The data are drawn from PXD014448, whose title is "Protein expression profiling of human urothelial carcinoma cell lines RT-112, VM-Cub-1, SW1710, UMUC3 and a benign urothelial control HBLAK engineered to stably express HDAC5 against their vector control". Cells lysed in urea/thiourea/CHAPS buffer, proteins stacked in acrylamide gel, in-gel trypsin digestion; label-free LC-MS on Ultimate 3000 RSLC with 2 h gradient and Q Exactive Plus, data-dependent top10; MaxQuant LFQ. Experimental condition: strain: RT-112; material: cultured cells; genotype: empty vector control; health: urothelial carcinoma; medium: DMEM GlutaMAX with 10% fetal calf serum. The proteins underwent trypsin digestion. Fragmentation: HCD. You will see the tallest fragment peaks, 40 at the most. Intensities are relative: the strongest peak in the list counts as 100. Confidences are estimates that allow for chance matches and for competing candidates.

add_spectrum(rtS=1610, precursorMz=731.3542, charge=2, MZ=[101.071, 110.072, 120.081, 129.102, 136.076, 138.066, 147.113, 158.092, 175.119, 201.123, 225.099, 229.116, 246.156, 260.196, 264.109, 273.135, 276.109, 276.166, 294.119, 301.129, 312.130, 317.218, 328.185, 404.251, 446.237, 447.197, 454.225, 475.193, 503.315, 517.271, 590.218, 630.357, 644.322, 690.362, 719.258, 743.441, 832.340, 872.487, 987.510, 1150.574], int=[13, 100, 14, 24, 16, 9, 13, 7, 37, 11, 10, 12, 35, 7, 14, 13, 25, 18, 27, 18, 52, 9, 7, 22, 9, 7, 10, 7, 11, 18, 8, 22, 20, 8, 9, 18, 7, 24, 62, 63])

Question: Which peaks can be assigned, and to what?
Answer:
- 175.119: y1
- 246.156: y2
- 446.237: y4
- 517.271: y5
- 630.357: y6
- 743.441: y7
- 872.487: y8
- 987.510: y9
- 1150.574: y10
- 644.322: y11(2+)
- 312.130: b3
- 475.193: b4
- 590.218: b5
- 719.258: b6
- 832.340: b7
- 158.092: y1-17
- 294.119: b3-18
- 447.197: a4
- 225.099: int(SH)
- 273.135: int(HY-28)
- 301.129: int(HY)
- 110.072: imm. H
- 136.076: imm. Y

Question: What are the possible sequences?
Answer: SSHYDELLAAEAR, probability 99%

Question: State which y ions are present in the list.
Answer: y1, y2, y4, y5, y6, y7, y8, y9, y10 and y11.